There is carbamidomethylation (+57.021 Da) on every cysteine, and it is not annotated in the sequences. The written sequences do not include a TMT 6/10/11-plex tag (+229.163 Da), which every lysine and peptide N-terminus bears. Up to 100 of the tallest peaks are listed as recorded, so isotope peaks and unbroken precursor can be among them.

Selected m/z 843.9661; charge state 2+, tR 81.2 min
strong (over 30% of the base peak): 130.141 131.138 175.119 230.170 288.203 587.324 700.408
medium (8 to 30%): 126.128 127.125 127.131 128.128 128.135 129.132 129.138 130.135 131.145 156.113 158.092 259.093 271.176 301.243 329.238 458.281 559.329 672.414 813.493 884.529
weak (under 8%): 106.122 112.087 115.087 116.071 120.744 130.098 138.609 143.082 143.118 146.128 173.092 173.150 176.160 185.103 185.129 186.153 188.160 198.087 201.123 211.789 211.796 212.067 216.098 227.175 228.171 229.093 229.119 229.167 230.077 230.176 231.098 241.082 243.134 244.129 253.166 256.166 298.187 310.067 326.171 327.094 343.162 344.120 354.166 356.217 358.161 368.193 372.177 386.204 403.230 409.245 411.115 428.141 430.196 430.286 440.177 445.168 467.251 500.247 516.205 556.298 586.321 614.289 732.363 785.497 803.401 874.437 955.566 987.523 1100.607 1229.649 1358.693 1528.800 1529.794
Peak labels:
m/z 112.087: R-NH3 immonium
m/z 115.087: int(AA-CO)
m/z 126.128: tag reporter
m/z 127.125: tag reporter
m/z 127.131: tag reporter
m/z 128.128: tag reporter
m/z 128.135: tag reporter
m/z 129.132: tag reporter
m/z 129.138: tag reporter
m/z 130.135: tag reporter
m/z 130.141: tag reporter
m/z 131.138: tag reporter
m/z 131.145: tag reporter
m/z 143.082: int(AA)
m/z 158.092: y1-NH3
m/z 173.092: int(AT)
m/z 175.119: y1
m/z 185.129: int(IA)
m/z 198.087: int(TN-H2O)
m/z 201.123: int(DI-CO)
m/z 216.098: int(TN)
m/z 227.175: int(II)
m/z 229.093: int(NN)
m/z 229.119: int(DI)
m/z 230.077: int(ND)
m/z 230.170: tag ion
m/z 231.098: int(EE-CO)
m/z 241.082: int(EE-H2O)
m/z 243.134: int(EI)
m/z 244.129: int(AAT)
m/z 256.166: int(IAA)
m/z 259.093: int(EE)
m/z 271.176: y2-NH3
m/z 288.203: y2
m/z 301.243: a1
m/z 329.238: b1
m/z 343.162: int(NDI)
m/z 344.120: int(NND)
m/z 354.166: int(EEI-H2O)
m/z 356.217: int(EII)
m/z 372.177: int(EEI)
m/z 386.204: y3-NH3
m/z 403.230: y3
m/z 430.286: a2
m/z 445.168: int(TNND)
m/z 458.281: b2
m/z 500.247: y4-NH3
m/z 559.329: a3
m/z 587.324: b3
m/z 614.289: y5-NH3
m/z 672.414: a4
m/z 700.408: b4
m/z 732.363: y6
m/z 785.497: a5
m/z 803.401: y7
m/z 813.493: b5
m/z 874.437: y8
m/z 884.529: b6
m/z 955.566: b7
m/z 987.523: y9
m/z 1100.607: y10
m/z 1229.649: y11
m/z 1358.693: y12
Call: VEEIIAATNNDIR, probability 99%
Modified residues: only the fixed ones
Calculated monoisotopic mass: 1685.9151 Da
Share of listed intensity explained: 89%
Cleavages seen: 10 of 12
Taxon: Drosophila melanogaster
Order taken from the database: T8-N10

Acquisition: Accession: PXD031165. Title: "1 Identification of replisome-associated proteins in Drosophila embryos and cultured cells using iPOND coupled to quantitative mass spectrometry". The biological material was derived from Drosophila melanogaster. Proteolytic enzyme: trypsin. The experiment used HCD for fragmentation.